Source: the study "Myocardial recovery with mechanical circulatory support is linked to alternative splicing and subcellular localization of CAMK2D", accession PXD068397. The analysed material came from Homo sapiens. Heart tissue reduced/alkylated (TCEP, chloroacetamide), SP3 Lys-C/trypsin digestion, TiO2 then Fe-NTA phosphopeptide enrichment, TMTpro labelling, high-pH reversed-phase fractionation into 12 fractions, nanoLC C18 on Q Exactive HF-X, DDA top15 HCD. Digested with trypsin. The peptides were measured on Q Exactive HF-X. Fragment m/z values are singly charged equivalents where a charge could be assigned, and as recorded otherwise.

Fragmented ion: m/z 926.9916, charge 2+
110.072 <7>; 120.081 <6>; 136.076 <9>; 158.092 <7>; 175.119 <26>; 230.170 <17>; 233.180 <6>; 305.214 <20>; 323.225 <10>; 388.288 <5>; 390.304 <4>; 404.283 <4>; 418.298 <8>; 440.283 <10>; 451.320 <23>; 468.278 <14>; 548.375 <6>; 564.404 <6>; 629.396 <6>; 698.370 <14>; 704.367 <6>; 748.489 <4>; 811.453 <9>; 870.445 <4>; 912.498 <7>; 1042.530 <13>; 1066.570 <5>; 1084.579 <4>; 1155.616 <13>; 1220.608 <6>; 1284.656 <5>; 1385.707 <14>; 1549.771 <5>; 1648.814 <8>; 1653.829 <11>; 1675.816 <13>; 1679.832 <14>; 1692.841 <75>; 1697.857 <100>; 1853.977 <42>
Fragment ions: F immonium = 120.08; Y immonium = 136.08; y1-NH3+ = 158.09; y1+ = 175.12; whole tag = 305.21; a1+ = 440.28; b1+ = 468.28; b3+ = 698.37; b4+ = 811.45; y7+ = 870.45; b5+ = 912.50; y9+ = 1042.53; b7-H2O+ = 1066.57; b7+ = 1084.58; y10+ = 1155.62; y11+ = 1284.66; y12+ = 1385.71
Shortlist:
#1 (+304.21)-YTEITATYFQGVR 0.99
Modified residues: a TMTpro tag on the N-terminus; Formula: C79[13C]7H130N18[15N]2O25; Species: Homo sapiens; Residues whose order the peaks leave open: Y8-V12